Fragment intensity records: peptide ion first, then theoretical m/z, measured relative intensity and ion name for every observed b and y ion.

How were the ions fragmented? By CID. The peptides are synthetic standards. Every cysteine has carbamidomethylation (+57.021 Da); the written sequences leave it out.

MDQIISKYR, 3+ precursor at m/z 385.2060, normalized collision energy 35
[169.595:1] <y2++>
[175.119:1] <y1>
[233.642:1] <y3++>
[247.075:3] <b2>
[277.158:2] <y4++>
[333.700:2] <y5++>
[338.182:1] <y2>
[390.242:1] <y6++>
[408.718:1] <b7++>
[454.272:17] <y7++>
[466.277:1] <y3>
[488.217:1] <b4>
[490.250:1] <b8++>
[511.785:100] <y8++>
[553.309:2] <y4>
[601.301:1] <b5>
[666.393:1] <y5>
[688.333:1] <b6>
[779.477:1] <y6>

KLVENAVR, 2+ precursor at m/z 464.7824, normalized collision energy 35
[175.119:6] <y1>
[230.137:1] <y4++>
[242.186:7] <b2>
[274.187:2] <y2>
[292.674:1] <b5++>
[328.192:1] <b6++>
[341.255:6] <b3>
[344.193:1] <y6++>
[345.224:4] <y3>
[400.735:3] <y7++>
[459.267:17] <y4>
[470.297:2] <b4>
[584.340:1] <b5>
[588.310:34] <y5>
[655.377:2] <b6>
[687.378:100] <y6>
[754.446:5] <b7>
[800.462:76] <y7>

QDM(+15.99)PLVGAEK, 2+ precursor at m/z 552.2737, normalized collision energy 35
[244.093:4] <b2>
[276.155:4] <y2>
[347.193:3] <y3>
[357.213:2] <y7++>
[391.128:7] <b3>
[404.214:100] <y4>
[430.731:7] <y8++>
[488.181:2] <b4>
[488.244:2] <y9++>
[503.282:20] <y5>
[601.265:2] <b5>
[616.366:2] <y6>
[700.333:8] <b6>
[713.419:68] <y7>
[757.355:1] <b7>
[828.392:2] <b8>
[860.455:12] <y8>
[957.435:3] <b9>
[975.482:2] <y9>

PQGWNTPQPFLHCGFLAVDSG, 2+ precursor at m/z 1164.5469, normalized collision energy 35
[377.167:1] <y4>
[448.204:4] <y5>
[469.219:10] <b4>
[561.288:13] <y6>
[583.262:14] <b5>
[588.279:3] <y11++>
[661.814:5] <y12++>
[684.310:18] <b6>
[702.346:6] <b12++>
[708.356:7] <y7>
[710.340:8] <y13++>
[765.378:6] <y8>
[774.369:10] <y14++>
[781.363:8] <b7>
[782.362:100] <b13++>
[810.872:14] <b14++>
[873.419:32] <y16++>
[884.407:24] <b15++>
[909.421:31] <b8>
[925.408:31] <y9>
[930.441:13] <y17++>
[940.949:51] <b16++>
[976.467:60] <b17++>
[1006.474:23] <b9>
[1026.001:30] <b18++>
[1051.991:32] <y19++>
[1062.467:55] <y10>
[1116.021:20] <y20++>
[1127.031:65] <b20++>
[1153.542:7] <b10>
[1175.551:10] <y11>
[1266.627:16] <b11>
[1322.620:9] <y12>
[1403.686:28] <b12>
[1419.673:71] <y13>
[1547.731:58] <y14>
[1563.716:11] <b13>
[1620.738:11] <b14>
[1644.784:72] <y15>
[1745.832:18] <y16>
[1767.806:23] <b15>
[1859.875:9] <y17>
[1880.890:3] <b16>
[1951.927:3] <b17>

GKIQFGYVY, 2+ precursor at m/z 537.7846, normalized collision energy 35
[182.081:36] <y1>
[186.124:4] <b2>
[214.137:1] <b4++>
[281.150:28] <y2>
[299.208:4] <b3>
[316.182:1] <b6++>
[397.713:1] <b7++>
[427.266:24] <b4>
[444.213:4] <y3>
[447.248:19] <b8++>
[501.234:16] <y4>
[509.274:20] <y8++>
[574.335:24] <b5>
[631.356:4] <b6>
[648.303:32] <y5>
[776.361:5] <y6>
[794.420:37] <b7>
[889.445:6] <y7>
[893.488:100] <b8>
[1017.540:1] <y8>

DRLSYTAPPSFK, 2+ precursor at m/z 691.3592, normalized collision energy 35
[272.135:2] <b2>
[294.181:5] <y2>
[374.205:2] <y7++>
[381.213:2] <y3>
[385.219:1] <b3>
[404.203:1] <b7++>
[452.730:2] <b8++>
[455.737:2] <y8++>
[472.251:2] <b4>
[478.266:8] <y4>
[499.253:1] <y9++>
[501.256:2] <b9++>
[555.795:1] <y10++>
[575.319:59] <y5>
[618.306:6] <b11++>
[633.846:100] <y11++>
[635.315:10] <b5>
[646.356:10] <y6>
[736.362:8] <b6>
[747.404:7] <y7>
[807.400:81] <b7>
[904.452:9] <b8>
[910.467:4] <y8>
[997.499:4] <y9>
[1001.505:1] <b9>
[1088.537:18] <b10>
[1110.583:6] <y10>
[1235.605:16] <b11>
[1266.684:1] <y11>